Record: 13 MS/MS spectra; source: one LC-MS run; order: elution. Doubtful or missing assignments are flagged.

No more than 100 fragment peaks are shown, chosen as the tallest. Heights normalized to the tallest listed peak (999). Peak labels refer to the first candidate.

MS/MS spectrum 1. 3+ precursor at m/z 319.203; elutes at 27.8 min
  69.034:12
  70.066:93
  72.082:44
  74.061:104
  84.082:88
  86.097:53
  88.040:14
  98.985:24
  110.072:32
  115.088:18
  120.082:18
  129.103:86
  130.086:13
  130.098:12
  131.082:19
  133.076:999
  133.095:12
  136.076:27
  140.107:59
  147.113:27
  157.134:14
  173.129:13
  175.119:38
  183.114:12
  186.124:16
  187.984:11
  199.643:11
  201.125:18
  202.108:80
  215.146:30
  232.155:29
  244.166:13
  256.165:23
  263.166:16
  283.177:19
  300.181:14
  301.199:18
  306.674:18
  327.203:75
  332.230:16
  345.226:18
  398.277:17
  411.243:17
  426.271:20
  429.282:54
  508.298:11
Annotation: 74.06 (y1 2+) | 70.07 (imm P) | 84.08 (imm K-NH3) | 129.10 (y1-H2O) | 327.20 (b3) | 429.28 (y4) | 72.08 (imm V) | 215.15 (y4 2+) | 147.11 (y1) | 256.17 (b2) | 426.27 (b4) | 283.18 (int. PGK) | 398.28 (a4) | 332.23 (y3) | 157.13 (a1) | 130.09 (y1-NH3)
Sequence: K(prop)AAVTPGKK (very likely, 90%)

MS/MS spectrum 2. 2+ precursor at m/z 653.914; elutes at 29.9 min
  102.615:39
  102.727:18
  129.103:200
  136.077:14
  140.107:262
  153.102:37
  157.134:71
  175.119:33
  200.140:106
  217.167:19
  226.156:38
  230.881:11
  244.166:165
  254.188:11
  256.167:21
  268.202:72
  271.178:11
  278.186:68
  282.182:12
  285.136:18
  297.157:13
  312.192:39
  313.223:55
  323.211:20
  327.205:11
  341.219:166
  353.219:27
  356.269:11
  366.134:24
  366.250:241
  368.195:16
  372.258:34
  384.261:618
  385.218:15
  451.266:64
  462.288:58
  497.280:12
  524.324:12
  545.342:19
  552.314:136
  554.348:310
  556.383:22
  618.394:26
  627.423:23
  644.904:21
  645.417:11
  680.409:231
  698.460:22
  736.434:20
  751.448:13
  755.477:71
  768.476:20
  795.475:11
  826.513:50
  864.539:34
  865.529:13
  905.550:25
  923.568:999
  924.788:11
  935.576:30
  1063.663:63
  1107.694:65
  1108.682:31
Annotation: 923.57 (y9) | 384.26 (b3) | 554.35 (y10 2+) | 366.25 (b3-H2O) | 680.41 (b7) | 129.10 (y1-H2O) | 341.22 (y6-NH3 2+) | 244.17 (y2) | 552.31 (int. PAGAAK(prop)) | 200.14 (b2) | 755.48 (y7) | 1107.69 (y10) | 1063.66 (b10) | 462.29 (y9 2+) | 313.22 (int. KK(prop)) | 826.51 (y8) | 226.16 (y2-H2O) | 372.26 (y3) | 935.58 (b9) | 353.22 (int. K(prop)PA) | 618.39 (y11 2+) | 627.42 (y5) | 698.46 (y6) | 556.38 (y4) | 256.17 (int. AK(prop)) | 644.90 (precursor-H2O 2+) | 368.20 (int. PAGAA) | 297.16 (int. PAGA) | 751.45 (b8) | 282.18 (int. K(prop)P) | 254.19 (int. K(prop)P-CO) | 327.21 (int. AAK(prop)) | 356.27 (a3)
Sequence: AKK(prop)PAGAAK(prop)KPK (very likely, 85%); else something unlisted (long shot, 15%)

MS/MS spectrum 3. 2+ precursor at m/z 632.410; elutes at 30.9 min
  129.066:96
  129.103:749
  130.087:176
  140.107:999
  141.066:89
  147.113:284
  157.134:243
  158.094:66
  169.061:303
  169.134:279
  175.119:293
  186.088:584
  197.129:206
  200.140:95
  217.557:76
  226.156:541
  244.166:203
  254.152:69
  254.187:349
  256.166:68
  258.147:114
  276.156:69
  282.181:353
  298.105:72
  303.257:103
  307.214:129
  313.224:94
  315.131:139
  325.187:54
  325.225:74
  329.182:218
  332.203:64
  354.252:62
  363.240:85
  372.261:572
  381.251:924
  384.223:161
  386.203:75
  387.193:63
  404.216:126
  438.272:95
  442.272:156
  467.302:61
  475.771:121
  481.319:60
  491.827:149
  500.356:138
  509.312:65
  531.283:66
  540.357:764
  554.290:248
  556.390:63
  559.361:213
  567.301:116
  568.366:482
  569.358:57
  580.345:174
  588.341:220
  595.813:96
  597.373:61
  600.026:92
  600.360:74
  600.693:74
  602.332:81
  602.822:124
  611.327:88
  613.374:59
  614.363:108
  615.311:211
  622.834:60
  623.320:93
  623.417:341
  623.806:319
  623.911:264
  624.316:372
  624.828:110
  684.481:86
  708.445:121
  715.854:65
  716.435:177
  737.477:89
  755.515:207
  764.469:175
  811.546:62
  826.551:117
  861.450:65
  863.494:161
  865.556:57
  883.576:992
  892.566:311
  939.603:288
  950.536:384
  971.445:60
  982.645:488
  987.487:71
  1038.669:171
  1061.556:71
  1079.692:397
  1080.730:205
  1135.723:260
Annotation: 883.58 (y8) | 381.25 (b3) | 540.36 (y10 2+) | 129.10 (y1-H2O) | 372.26 (y3) | 982.65 (y9) | 1079.69 (y10) | 282.18 (b2) | 254.19 (a2) | 892.57 (b8) | 147.11 (y1) | 157.13 (a1) | 559.36 (b10 2+) | 755.52 (y6) | 130.09 (y1-NH3) | 764.47 (b7) | 580.35 (b6) | 384.22 (int. GAAK(prop)) | 491.83 (y9 2+) | 500.36 (y4) | 826.55 (y7) | 438.27 (b4) | 684.48 (y5) | 363.24 (b3-H2O) | 254.15 (int. PVG) | 509.31 (b5) | 354.25 (y3-H2O) | 325.19 (int. PVGA)
Sequence: K(prop)PVGAAK(prop)KPKK (likely, 80%); else K(prop)PVGAAKK(prop)PKK (long shot, 5%); else something unlisted (long shot, 15%)

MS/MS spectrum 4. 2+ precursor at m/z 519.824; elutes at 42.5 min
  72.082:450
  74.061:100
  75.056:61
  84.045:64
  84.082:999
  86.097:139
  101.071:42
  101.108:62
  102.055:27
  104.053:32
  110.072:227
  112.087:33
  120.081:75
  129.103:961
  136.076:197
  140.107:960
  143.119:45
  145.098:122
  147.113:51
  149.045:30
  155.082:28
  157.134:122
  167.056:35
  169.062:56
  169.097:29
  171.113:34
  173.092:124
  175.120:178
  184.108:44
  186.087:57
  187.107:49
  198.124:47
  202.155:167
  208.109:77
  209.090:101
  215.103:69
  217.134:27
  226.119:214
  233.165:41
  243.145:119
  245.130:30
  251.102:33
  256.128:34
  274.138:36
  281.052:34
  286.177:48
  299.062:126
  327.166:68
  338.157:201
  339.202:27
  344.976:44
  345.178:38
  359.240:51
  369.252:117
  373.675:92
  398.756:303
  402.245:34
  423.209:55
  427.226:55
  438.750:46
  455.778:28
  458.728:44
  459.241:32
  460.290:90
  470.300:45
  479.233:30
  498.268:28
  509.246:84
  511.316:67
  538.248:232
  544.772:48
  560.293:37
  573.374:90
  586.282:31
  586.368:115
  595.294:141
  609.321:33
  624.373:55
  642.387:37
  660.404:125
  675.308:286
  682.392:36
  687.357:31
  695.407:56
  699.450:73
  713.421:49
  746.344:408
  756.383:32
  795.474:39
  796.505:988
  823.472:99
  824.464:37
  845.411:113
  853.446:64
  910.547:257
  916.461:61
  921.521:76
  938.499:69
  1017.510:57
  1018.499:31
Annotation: 84.08 (imm K-NH3) | 796.51 (y6) | 398.76 (y6 2+) | 910.55 (y7) | 226.12 (b2-NH3) | 175.12 (y1) | 86.10 (imm L/I) | 243.15 (b2) | 586.37 (y4) | 699.45 (y5) | 511.32 (precursor-NH3 2+) | 101.11 (a1) | 402.25 (y3) | 112.09 (imm R-NH3) | 455.78 (y7 2+)
Sequence: KNPLK(prop)NLR (very likely, 90%)

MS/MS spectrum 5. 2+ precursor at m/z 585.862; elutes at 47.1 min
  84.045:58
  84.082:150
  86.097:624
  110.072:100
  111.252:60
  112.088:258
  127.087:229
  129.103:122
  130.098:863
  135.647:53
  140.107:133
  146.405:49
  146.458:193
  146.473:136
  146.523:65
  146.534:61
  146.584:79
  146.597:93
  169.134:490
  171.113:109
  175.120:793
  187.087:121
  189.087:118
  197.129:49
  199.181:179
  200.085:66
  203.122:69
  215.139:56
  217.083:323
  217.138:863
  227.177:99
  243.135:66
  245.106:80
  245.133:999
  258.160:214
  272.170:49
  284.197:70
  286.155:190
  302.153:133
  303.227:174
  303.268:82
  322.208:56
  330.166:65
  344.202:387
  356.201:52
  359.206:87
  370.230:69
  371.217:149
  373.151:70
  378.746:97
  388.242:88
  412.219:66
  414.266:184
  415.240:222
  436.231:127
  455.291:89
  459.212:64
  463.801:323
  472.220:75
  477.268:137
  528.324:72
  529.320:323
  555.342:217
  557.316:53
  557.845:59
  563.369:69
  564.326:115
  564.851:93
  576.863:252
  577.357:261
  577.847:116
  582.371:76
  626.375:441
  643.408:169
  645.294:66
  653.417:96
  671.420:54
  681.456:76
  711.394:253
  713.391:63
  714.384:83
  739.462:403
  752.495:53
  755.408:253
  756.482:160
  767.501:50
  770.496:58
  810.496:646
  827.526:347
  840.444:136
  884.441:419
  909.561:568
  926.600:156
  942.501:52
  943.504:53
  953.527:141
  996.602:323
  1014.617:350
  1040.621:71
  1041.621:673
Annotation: 245.13 (b2) | 217.14 (a2) | 175.12 (y1) | 810.50 (y7-NH3) | 86.10 (imm L/I) | 909.56 (y8-NH3) | 626.38 (y5-NH3) | 739.46 (y6-NH3) | 344.20 (b3) | 827.53 (y7) | 529.32 (y9 2+) | 996.60 (b9) | 463.80 (y8 2+) | 577.36 (precursor-NH3 2+) | 112.09 (imm R-NH3) | 576.86 (precursor-H2O 2+) | 415.24 (b4) | 555.34 (y4-NH3) | 414.27 (y7 2+) | 643.41 (y5) | 756.48 (y6) | 926.60 (y8) | 371.22 (y3-NH3) | 302.15 (int. MVA) | 171.11 (int. VA) | 378.75 (y6 2+) | 455.29 (y8-NH3 2+) | 388.24 (y3) | 528.32 (b5) | 1040.62 (y9-NH3) | 284.20 (int. VAL) | 370.23 (y6-NH3 2+) | 322.21 (y5 2+)
Sequence: LMVALAK(prop)GRR (very likely, 90%)

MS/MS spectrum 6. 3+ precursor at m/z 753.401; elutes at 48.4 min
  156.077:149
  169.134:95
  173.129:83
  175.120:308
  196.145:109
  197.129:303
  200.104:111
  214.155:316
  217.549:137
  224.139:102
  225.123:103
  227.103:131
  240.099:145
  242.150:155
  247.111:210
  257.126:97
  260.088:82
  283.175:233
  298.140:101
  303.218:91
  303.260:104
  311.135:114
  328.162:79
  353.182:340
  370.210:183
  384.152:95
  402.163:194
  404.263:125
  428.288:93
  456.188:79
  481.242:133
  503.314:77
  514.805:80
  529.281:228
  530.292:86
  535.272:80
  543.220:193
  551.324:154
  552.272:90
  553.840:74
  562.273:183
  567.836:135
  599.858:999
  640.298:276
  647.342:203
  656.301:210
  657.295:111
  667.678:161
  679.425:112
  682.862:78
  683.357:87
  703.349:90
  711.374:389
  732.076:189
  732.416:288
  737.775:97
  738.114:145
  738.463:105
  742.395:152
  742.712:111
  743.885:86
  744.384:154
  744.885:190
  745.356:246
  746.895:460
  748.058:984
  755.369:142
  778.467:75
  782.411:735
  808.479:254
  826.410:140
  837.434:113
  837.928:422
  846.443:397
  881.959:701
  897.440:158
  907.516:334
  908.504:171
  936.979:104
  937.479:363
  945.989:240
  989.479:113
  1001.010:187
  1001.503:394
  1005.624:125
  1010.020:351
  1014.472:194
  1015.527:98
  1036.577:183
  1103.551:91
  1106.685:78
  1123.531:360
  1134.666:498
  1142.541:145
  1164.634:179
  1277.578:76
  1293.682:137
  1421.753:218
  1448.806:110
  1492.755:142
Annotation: 1134.67 (b11) | 1123.53 (y11) | 656.30 (y6) | 543.22 (y5) | 562.27 (y11 2+) | 897.44 (y9) | 156.08 (y1) | 755.37 (y7) | 826.41 (y8) | 567.84 (b11 2+) | 1005.62 (b10) | 1015.53 (y20 2+) | 456.19 (y4) | 503.31 (b10 2+)
Sequence: KVPRLPATAAEPEAAVISNGEH picked at isotope +1 (very likely, 90%)

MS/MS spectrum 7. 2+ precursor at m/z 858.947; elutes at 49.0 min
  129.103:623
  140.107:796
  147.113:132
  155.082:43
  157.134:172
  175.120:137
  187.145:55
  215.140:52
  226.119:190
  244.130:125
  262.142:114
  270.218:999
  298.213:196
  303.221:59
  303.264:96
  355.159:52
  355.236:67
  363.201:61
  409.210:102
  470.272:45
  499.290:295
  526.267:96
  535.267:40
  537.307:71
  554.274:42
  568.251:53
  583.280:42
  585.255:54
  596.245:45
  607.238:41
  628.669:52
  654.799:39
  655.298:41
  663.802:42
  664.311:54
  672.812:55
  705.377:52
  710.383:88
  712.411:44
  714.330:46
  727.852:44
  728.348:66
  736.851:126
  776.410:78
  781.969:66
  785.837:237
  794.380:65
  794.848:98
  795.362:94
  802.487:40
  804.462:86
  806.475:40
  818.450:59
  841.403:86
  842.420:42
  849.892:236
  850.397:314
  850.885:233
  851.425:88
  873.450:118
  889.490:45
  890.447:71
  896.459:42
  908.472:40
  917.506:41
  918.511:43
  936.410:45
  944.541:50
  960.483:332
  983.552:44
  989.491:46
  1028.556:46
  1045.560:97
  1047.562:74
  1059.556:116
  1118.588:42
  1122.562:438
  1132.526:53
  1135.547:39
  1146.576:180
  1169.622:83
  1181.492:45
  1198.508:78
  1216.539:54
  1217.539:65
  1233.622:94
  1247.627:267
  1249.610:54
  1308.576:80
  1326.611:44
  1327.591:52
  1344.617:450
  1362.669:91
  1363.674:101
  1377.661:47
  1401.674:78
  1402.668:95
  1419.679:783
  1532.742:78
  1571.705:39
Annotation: 270.22 (a2) | 1419.68 (y12) | 960.48 (y7) | 1247.63 (y10) | 298.21 (b2) | 1146.58 (y9) | 157.13 (a1) | 175.12 (y1) | 873.45 (y6) | 1059.56 (y8) | 1363.67 (y11 isotope) | 526.27 (y4) | 1402.67 (y12-NH3) | 1362.67 (y11) | 710.38 (y5) | 1401.67 (y12-H2O) | 1532.74 (y13) | 355.24 (b3) | 363.20 (y3) | 989.49 (b9-H2O) | 554.27 (b5-NH3)
Sequence: K(prop)IGDTSVSYK(prop)YTSR (very likely, 90%)

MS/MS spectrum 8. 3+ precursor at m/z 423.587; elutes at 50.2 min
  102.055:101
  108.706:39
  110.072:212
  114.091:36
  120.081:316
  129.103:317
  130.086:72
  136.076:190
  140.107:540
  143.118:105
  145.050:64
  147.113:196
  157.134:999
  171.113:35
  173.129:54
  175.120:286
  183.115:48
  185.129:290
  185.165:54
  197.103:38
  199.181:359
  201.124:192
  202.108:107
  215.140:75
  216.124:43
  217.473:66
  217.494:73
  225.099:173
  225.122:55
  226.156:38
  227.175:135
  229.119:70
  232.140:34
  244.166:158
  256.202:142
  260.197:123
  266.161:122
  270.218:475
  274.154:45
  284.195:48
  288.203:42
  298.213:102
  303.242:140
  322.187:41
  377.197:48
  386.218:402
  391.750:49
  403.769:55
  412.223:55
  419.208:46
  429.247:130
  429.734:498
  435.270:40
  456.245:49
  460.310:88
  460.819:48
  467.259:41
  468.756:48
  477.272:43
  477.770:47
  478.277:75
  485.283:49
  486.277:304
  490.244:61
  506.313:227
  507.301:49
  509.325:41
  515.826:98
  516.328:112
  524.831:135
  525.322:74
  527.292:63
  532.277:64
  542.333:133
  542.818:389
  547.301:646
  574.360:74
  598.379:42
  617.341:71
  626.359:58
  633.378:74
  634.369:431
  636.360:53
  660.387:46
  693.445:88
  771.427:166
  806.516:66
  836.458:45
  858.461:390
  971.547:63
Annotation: 157.13 (a2) | 429.73 (y6 2+) | 270.22 (a3) | 634.37 (y4) | 386.22 (y5 2+) | 858.46 (y6) | 542.82 (y8 2+) | 199.18 (int. LL-CO) | 120.08 (imm F) | 486.28 (y7 2+) | 185.13 (b2) | 175.12 (y1) | 506.31 (y3) | 110.07 (imm H) | 201.12 (int. LS) | 225.10 (int. SH) | 771.43 (y5) | 227.18 (int. LL) | 298.21 (b3) | 617.34 (y4-NH3) | 971.55 (y7) | 173.13 (int. LS-CO) | 183.12 (int. LS-H2O) | 477.77 (y7-H2O 2+ isotope) | 477.27 (y7-H2O 2+) | 197.10 (int. SH-CO)
Sequence: ALLLSHQFK(prop)R (very likely, 85%); else something unlisted (long shot, 15%)

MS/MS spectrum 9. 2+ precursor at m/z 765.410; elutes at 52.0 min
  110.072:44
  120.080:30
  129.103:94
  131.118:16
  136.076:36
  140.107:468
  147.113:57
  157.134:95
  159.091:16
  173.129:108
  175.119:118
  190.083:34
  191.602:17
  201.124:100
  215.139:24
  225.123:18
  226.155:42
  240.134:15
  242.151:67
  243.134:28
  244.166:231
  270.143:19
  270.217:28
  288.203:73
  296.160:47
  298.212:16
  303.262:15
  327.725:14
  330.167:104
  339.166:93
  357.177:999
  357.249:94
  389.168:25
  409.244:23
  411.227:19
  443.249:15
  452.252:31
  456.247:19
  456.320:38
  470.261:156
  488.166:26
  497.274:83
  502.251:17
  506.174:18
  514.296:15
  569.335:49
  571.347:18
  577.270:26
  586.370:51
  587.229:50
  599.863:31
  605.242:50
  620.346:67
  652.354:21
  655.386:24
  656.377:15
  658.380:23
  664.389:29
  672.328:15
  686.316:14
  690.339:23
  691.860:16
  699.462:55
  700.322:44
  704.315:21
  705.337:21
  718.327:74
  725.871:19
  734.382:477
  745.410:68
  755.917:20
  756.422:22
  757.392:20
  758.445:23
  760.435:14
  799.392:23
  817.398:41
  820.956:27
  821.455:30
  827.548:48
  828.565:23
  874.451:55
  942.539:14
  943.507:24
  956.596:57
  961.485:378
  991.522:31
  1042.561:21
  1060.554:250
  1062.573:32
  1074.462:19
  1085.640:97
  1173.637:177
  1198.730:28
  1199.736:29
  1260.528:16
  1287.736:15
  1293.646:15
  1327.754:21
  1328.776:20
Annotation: 357.18 (b3) | 961.49 (y9) | 1060.55 (y10) | 244.17 (y2) | 1173.64 (y11) | 470.26 (b4) | 129.10 (y1-H2O) | 357.25 (y3) | 339.17 (b3-H2O) | 745.41 (y7) | 242.15 (int. GK(prop)) | 147.11 (y1) | 874.45 (y8) | 569.34 (b5) | 226.16 (y2-H2O) | 456.32 (y4) | 452.25 (b4-H2O) | 270.22 (int. K(prop)L-CO) | 389.17 (int. SSDV) | 658.38 (y6) | 571.35 (y5) | 298.21 (int. K(prop)L)
Sequence: DGK(prop)LVSESSDVLPK (very likely, 90%)

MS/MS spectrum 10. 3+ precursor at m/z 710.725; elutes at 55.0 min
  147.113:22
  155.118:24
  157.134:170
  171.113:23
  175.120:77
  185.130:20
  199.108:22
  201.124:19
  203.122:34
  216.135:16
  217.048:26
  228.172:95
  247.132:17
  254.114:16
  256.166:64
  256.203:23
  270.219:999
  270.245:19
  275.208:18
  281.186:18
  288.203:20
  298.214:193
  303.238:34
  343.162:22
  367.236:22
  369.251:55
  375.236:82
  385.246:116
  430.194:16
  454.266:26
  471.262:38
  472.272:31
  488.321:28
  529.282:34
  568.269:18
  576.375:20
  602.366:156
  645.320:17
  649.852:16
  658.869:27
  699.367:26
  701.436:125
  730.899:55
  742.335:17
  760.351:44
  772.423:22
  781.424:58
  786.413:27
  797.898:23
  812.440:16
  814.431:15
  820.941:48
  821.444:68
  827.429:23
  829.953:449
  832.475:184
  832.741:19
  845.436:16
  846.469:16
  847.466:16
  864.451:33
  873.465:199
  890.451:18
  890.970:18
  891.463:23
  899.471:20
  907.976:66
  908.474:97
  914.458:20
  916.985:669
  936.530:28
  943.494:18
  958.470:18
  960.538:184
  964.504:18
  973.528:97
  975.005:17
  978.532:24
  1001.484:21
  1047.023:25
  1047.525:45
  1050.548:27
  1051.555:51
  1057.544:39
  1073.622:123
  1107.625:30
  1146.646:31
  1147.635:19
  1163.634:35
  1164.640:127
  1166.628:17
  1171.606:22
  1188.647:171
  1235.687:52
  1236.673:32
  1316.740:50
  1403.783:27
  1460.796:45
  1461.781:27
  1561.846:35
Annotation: 270.22 (a2) | 916.99 (y17 2+) | 829.95 (y15 2+) | 873.47 (y16 2+) | 298.21 (b2) | 832.48 (y7) | 960.54 (y8) | 1188.65 (y10) | 157.13 (a1) | 602.37 (y5) | 701.44 (y6) | 1073.62 (y9) | 385.25 (b3) | 973.53 (y18 2+) | 908.47 (y17-NH3 2+) | 375.24 (y3) | 175.12 (y1) | 821.44 (y15-NH3 2+) | 907.98 (y17-H2O 2+) | 781.42 (y14 2+) | 730.90 (y13 2+) | 1316.74 (y11) | 820.94 (y15-H2O 2+) | 1460.80 (y13) | 471.26 (int. PTGSK) | 1561.85 (y14) | 529.28 (b10 2+) | 488.32 (y4) | 658.87 (y11 2+) | 1403.78 (y12) | 454.27 (b4-H2O) | 978.53 (b18 2+) | 171.11 (int. PT-CO) | 367.24 (b3-H2O) | 343.16 (int. SPTG) | 772.42 (y14-H2O 2+) | 199.11 (int. PT) | 288.20 (y2) | 201.12 (int. IS) | 281.19 (b2-NH3) | 649.85 (b12 2+) | 216.14 (int. SK) | 814.43 (b8)
Sequence: K(prop)ISSPTGSKDLQMVNISLR (likely, 70%); else (prop)-KISSPTGSKDLQMVNISLR (long shot, 20%)

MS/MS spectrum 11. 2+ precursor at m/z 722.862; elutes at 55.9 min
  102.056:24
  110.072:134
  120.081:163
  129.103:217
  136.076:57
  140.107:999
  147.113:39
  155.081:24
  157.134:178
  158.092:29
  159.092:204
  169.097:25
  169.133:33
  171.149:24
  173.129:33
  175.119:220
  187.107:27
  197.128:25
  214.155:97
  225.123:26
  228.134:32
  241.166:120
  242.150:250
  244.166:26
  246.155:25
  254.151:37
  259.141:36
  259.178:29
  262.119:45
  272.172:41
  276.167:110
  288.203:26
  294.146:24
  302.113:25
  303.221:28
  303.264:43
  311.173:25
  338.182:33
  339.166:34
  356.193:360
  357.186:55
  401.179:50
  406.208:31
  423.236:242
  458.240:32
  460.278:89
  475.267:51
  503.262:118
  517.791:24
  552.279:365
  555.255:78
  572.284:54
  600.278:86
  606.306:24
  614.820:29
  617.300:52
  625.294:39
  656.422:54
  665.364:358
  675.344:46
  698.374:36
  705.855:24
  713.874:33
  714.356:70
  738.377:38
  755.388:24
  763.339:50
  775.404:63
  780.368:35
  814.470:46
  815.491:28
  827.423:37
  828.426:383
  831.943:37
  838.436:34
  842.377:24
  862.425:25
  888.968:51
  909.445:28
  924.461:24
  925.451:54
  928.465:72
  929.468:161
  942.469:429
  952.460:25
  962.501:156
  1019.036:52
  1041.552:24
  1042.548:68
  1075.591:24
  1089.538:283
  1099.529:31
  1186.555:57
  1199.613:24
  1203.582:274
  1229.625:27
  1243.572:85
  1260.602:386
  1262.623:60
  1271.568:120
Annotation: 942.47 (y7) | 1260.60 (y10) | 828.43 (y6) | 552.28 (y4) | 356.19 (b3) | 665.36 (y5) | 1089.54 (y8) | 1203.58 (y9) | 242.15 (b2) | 423.24 (y3) | 175.12 (y1) | 157.13 (a1) | 120.08 (imm F) | 503.26 (b4) | 276.17 (y2) | 214.16 (a2) | 600.28 (b5-NH3) | 1243.57 (y10-NH3) | 714.36 (precursor-NH3 2+) | 136.08 (imm Y) | 1186.56 (y9-NH3) | 925.45 (y7-NH3) | 617.30 (b5) | 475.27 (a4) | 763.34 (b6-NH3) | 262.12 (int. NF) | 259.14 (y2-NH3) | 780.37 (b6) | 339.17 (b3-NH3) | 338.18 (b3-H2O) | 406.21 (y3-NH3) | 158.09 (y1-NH3) | 225.12 (b2-NH3) | 924.46 (y7-H2O) | 102.06 (imm E)
Sequence: K(prop)GNFNYIEFTR (very likely, 90%)

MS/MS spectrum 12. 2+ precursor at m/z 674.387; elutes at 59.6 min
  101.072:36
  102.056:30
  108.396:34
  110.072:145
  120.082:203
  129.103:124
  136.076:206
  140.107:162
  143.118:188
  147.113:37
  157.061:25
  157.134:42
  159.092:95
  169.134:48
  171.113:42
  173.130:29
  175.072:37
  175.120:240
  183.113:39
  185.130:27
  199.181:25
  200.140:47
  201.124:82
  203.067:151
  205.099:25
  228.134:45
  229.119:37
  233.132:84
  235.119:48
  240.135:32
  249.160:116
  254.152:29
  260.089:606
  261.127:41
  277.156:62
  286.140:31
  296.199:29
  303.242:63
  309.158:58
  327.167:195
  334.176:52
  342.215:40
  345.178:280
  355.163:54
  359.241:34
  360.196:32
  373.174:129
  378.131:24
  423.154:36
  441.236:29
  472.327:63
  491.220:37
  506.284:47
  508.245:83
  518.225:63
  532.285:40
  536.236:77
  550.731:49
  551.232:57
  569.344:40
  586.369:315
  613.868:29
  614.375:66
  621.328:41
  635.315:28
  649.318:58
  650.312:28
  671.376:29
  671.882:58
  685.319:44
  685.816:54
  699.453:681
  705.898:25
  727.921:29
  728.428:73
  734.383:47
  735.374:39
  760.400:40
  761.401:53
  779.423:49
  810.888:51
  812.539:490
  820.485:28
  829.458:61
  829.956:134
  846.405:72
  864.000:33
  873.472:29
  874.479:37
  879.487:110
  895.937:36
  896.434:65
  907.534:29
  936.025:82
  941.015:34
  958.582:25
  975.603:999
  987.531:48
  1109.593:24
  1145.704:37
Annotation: 975.60 (y7) | 699.45 (y5) | 260.09 (b3) | 812.54 (y6) | 586.37 (y4) | 345.18 (a4) | 175.12 (y1) | 136.08 (imm Y) | 143.12 (int. GI-CO) | 203.07 (b2) | 373.17 (b4) | 249.16 (int. IY-CO) | 508.25 (a5) | 536.24 (b5) | 472.33 (y3) | 518.23 (b5-H2O) | 277.16 (int. IY) | 649.32 (b6) | 355.16 (b4-H2O) | 334.18 (int. GIY) | 200.14 (int. IN-CO) | 228.13 (int. IN) | 171.11 (int. GI) | 621.33 (a6) | 569.34 (y4-NH3) | 342.22 (y2-NH3) | 175.07 (a2) | 1145.70 (y9) | 359.24 (y2) | 286.14 (int. DGI) | 958.58 (y7-NH3)
Sequence: SDGIYIINLK(prop)R (very likely, 90%)

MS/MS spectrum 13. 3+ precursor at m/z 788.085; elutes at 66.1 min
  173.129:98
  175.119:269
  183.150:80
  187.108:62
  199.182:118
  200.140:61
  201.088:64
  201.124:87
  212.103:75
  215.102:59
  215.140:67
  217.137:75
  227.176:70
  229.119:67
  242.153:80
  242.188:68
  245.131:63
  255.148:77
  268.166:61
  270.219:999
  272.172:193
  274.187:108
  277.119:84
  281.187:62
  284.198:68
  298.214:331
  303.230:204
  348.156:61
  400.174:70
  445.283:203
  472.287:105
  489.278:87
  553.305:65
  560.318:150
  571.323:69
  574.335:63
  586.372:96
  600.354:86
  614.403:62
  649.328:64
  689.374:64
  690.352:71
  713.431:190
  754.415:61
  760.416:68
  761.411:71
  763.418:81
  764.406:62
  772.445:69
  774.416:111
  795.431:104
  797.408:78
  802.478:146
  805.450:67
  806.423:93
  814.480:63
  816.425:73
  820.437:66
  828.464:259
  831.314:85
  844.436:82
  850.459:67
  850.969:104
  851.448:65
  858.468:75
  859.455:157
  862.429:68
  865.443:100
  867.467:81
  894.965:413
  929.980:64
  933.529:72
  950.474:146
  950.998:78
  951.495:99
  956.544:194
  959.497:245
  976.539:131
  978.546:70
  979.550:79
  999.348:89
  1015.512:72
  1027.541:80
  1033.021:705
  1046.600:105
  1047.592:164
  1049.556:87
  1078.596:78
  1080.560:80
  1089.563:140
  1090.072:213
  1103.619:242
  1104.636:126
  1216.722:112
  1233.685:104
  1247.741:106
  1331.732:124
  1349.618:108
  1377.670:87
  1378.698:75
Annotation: 270.22 (a2) | 1033.02 (y17 2+) | 894.97 (y15 2+) | 298.21 (b2) | 175.12 (y1) | 828.46 (y7) | 959.50 (y16 2+) | 1103.62 (y9) | 1090.07 (y18 2+ isotope) | 445.28 (b3) | 956.54 (y8) | 272.17 (y2) | 713.43 (y6) | 859.46 (y14 2+) | 950.47 (y16-H2O 2+) | 1089.56 (y18 2+) | 1331.73 (y11) | 1216.72 (y10) | 774.42 (b6) | 472.29 (y4) | 173.13 (int. SL-CO) | 201.12 (int. SL) | 600.35 (y5) | 277.12 (int. FE) | 242.15 (int. IQ) | 1080.56 (y18-H2O 2+) | 255.15 (y2-NH3) | 229.12 (int. DL) | 201.09 (int. EA) | 574.34 (b4) | 281.19 (b2-NH3) | 348.16 (int. FEA)
Sequence: K(prop)LFEAEEQDLFKDIQSLPR (very likely, 90%)

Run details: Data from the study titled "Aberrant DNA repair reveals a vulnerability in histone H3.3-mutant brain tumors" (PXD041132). The sample analysed here came from Homo sapiens. The sample: strain: U2OS; material: cells (histone gel bands from total extract). Proteins were cut into peptides with trypsin. Acquisition: HCD on Q Exactive HF.